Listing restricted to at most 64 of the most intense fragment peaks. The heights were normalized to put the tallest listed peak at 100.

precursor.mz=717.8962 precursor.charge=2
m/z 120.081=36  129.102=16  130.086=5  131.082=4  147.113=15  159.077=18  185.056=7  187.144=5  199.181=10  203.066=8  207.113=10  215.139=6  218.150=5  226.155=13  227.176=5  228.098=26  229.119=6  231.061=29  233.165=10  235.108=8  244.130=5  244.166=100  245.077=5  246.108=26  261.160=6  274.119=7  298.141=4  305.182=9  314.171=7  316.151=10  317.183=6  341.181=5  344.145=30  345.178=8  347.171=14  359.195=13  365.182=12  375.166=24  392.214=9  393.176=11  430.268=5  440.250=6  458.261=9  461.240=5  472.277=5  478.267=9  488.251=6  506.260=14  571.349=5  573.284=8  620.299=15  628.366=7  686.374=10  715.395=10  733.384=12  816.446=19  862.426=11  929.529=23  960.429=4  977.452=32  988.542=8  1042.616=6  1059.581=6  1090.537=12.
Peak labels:
m/z 147.113: y1+ +K
m/z 244.166: y2+ +P
m/z 359.195: y3+ +D
m/z 472.277: y4+ +I
m/z 571.349: y5+ +V
m/z 628.366: y6+ +G
m/z 715.395: y7+ +S
m/z 816.446: y8+ +T
m/z 929.529: y9+ +L
m/z 1042.616: y10+ +I
m/z 159.077: b2+ +TG
m/z 246.108: b3+ +S
m/z 393.176: b4+ +F
m/z 506.260: b5+ +I
m/z 129.102: y1-H2O+
m/z 130.086: y1-NH3+
m/z 226.155: y2-H2O+
m/z 341.181: y3-H2O+
m/z 228.098: b3-H2O+
m/z 375.166: b4-H2O+
m/z 488.251: b5-H2O+
m/z 131.082: a2+
m/z 365.182: a4+
m/z 478.267: a5+
m/z 187.144: internal LT-CO
m/z 199.181: internal IL-CO
m/z 207.113: internal SF-CO
m/z 215.139: internal LT
m/z 227.176: internal IL
m/z 229.119: internal ID
m/z 233.165: internal FI-CO
m/z 235.108: internal SF
m/z 244.130: internal SGV
m/z 261.160: internal FI
m/z 345.178: internal TSGV
m/z 120.081: immonium F
Call: TGSFILTSGVIDPK
Confidence in the match: 0.99
Elemental formula: C65H107N15O21 | Theoretical neutral mass: 1433.7766 Da | Error: +0.9 ppm | Intensity explained: 64% | Bonds covered: 12 of 13 | Neutral mass: 1433.778 Da

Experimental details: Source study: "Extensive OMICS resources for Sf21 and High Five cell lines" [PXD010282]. The study covers Spodoptera frugiperda and Trichoplusia ni. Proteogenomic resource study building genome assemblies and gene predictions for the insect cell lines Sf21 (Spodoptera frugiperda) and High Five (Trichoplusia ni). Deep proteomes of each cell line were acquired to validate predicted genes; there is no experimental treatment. Conditions of this sample: strain: Sf21; material: cells; extract: tryptic peptides, high pH reversed-phase prefractionated; method: MaxQuant Andromeda peak list, HCD FTMS. Enzymatic digestion was performed using trypsin. Peaks come from MaxQuant's processed lists, in which most multiply charged fragments are given as 1+.